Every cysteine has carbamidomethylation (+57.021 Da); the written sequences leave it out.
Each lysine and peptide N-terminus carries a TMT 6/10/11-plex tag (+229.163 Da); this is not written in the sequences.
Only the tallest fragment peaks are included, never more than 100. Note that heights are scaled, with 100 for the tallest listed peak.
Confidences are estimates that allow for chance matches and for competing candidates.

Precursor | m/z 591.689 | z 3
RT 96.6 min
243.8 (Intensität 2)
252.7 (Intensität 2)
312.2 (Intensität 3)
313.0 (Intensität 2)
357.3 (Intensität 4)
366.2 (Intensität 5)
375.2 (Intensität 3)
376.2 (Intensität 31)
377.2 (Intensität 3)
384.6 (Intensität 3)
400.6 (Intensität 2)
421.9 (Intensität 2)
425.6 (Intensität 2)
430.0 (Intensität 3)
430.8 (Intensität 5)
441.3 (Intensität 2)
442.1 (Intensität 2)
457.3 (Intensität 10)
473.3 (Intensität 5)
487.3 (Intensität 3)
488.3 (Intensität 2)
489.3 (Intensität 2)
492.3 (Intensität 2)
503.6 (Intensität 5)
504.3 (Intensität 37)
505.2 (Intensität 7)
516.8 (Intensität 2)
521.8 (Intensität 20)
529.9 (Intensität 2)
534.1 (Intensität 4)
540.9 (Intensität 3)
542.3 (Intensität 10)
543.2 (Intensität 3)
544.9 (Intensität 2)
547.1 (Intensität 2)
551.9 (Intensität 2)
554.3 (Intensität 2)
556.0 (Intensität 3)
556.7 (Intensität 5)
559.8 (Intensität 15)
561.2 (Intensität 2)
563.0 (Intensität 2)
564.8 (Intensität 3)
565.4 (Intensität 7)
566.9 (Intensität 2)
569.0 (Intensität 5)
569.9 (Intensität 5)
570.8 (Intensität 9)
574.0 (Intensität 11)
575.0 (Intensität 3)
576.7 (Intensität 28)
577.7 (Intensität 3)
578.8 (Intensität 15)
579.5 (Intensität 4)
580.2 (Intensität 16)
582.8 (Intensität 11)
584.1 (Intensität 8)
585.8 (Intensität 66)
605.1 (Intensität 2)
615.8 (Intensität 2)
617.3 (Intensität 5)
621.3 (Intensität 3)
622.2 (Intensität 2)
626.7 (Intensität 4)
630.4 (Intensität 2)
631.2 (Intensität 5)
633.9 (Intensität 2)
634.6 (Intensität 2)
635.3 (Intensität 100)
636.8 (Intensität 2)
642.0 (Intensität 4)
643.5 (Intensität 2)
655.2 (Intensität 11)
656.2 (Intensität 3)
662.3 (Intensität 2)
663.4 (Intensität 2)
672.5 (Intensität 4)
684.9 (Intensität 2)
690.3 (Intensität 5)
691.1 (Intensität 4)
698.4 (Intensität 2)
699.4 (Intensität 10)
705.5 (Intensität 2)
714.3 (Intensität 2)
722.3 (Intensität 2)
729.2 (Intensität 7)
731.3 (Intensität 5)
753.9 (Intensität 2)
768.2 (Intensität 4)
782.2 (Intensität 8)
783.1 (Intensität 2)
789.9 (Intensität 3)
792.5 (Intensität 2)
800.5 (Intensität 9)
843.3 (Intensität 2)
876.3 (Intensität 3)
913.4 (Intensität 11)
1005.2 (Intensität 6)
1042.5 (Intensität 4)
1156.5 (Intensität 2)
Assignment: VLTEQIENLQK
Confidence in the match: almost certain, 99%
Modifications: only the fixed ones
Formula: C73[13C]8H139N17[15N]2O24
Theoretical neutral mass: 1772.0449 Da
Matched intensity: 52%
Bonds covered: 6 of 10
Protein match: Unconventional myosin-IXa (Myo9a, Q8C170)
Residues: 2337-2347
Protein's organism: Mus musculus
Residues the ladder does not order: V1-Q5
Peak identities: 635.3 b9 2+; 585.8 precursor-H2O 3+; 504.3 y2; 376.2 y1; 521.8 b7 2+; 578.8 b8 2+; 913.4 b6; 457.3 b6 2+; 699.4 b10 2+; 542.3 y7-H2O 2+; 800.5 b5; 505.2 y2 13C; 731.3 y4; 617.3 y3; 430.8 y5 2+; 1042.5 b7; 377.2 y1 13C

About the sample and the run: Species of origin: Mus musculus. The study asks how loss of sacsin, the protein mutated in the inherited cerebellar ataxia ARSACS, causes cellular deficits. Sacsin knockout and wild type human SH-SY5Y cells and mouse primary cortical neurons were profiled by proteome, phosphoproteome, kinome and surfaceome analyses. The single run here is a TMT-multiplexed primary neuron proteome search result that combines both genotypes. Protease used: trypsin. Ions fragmented via CID. The fragment scans are low resolution (about ±0.5 m/z).